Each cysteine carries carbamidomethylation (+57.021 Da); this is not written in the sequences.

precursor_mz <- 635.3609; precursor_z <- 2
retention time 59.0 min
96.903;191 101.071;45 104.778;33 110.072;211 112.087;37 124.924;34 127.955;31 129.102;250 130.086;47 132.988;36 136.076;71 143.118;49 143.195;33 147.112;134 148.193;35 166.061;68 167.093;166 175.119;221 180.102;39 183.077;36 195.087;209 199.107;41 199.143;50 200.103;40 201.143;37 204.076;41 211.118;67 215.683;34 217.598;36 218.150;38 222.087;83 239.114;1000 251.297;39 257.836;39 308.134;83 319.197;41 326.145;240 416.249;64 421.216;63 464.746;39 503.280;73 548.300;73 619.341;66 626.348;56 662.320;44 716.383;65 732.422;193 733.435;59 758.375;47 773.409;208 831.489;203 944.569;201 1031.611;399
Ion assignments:
147.11,y1
218.15,y2
319.20,y3
548.30,y6
619.34,y7
732.42,y8
831.49,y9
416.25,y9^2+
944.57,y10
1031.61,y11
239.11,b2
326.15,b3
129.10,y1-18
130.09,y1-17
308.13,b3-18
421.22,b4-18
211.12,a2
626.35,prec-18^2+
110.07,imm H
Proposed peptide: THSIVIATGATAK [very strong]
Monoisotopic mass: 1268.7089 Da | Precursor mass error: -1.3 ppm | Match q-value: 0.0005

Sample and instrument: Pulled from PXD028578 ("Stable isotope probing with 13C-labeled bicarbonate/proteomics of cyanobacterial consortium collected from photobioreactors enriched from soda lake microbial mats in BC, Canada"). The sample: organism: cyanobacterial consortium (Candidatus Phormidium alkaliphilum with heterotrophic bacteria); material: cell pellet; treatment: 13C-bicarbonate (2% 13C); setting: stirred photobioreactor, 16:8 h light:dark. Proteins were subjected to digestion with trypsin. Acquisition details: instrument Q Exactive, fragmentation HCD.